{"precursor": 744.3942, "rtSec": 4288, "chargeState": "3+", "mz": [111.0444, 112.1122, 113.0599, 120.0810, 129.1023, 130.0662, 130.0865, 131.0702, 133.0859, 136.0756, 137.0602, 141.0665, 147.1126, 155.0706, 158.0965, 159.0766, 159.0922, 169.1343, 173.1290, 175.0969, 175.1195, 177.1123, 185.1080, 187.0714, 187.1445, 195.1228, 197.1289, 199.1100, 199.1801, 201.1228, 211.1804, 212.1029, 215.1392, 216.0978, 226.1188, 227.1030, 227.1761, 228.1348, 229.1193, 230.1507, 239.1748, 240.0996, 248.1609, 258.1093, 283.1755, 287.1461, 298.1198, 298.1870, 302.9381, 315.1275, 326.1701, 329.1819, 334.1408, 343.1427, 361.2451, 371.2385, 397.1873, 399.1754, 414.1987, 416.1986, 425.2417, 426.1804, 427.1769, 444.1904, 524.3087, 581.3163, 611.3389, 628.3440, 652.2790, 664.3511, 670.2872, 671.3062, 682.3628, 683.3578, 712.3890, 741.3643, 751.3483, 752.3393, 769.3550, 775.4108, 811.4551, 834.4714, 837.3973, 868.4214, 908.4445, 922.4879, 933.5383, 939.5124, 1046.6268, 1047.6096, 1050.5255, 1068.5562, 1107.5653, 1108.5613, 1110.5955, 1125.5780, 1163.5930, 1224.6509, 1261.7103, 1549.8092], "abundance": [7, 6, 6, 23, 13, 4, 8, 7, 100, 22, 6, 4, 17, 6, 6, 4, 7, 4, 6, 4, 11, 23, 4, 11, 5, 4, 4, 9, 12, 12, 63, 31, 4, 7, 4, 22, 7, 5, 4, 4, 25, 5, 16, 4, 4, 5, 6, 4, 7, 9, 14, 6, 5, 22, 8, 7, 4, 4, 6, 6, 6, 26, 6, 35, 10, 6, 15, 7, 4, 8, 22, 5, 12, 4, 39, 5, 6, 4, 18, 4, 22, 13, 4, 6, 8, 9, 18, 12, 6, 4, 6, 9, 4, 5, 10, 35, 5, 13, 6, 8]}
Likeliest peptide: (+26.02)-LVPNMTPEVVGEQVTSYLTK (85%); else another sequence or form (15%)
Error: +2.4 ppm
Explained intensity: 47%
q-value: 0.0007
Source protein: Cytosolic non-specific dipeptidase (CNDP2, Q96KP4)
Organism: Homo sapiens
Measured neutral mass: 2230.161 Da
Stretches of unproven order: L1-V2, P3-M5, P7-E8
Identified fragments:
147.1126,y1
248.1609,y2
361.2451,y3
524.3087,y4
611.3389,y5
712.3890,y6
811.4551,y7
939.5124,y8
1068.5562,y9
1125.5780,y10
1224.6509,y11
1549.8092,y14
775.4108,y14(2+)
239.1748,b2
581.3163,b5
682.3628,b6
908.4445,b8
129.1023,y1-H2O
130.0865,y1-NH3
230.1507,y2-H2O
922.4879,y8-NH3
1107.5653,y10-H2O
1108.5613,y10-NH3
664.3511,b6-H2O
112.1122,a1
211.1804,a2
315.1275,int(GEQ)
326.1701,int(PEV)
329.1819,int(QVT)
343.1427,int(PNM)
414.1987,int(VGEQ)
425.2417,int(PEVV)
444.1904,int(PNMT)
670.2872,int(PNMTPE)
136.0756,immonium Y

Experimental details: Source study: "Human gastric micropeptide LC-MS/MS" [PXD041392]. Derived from Homo sapiens. The sample: extract: 3-10 kDa ultrafiltration fraction. Cleavage enzyme: trypsin. Mass spectrometer Orbitrap Fusion Lumos, fragmentation HCD.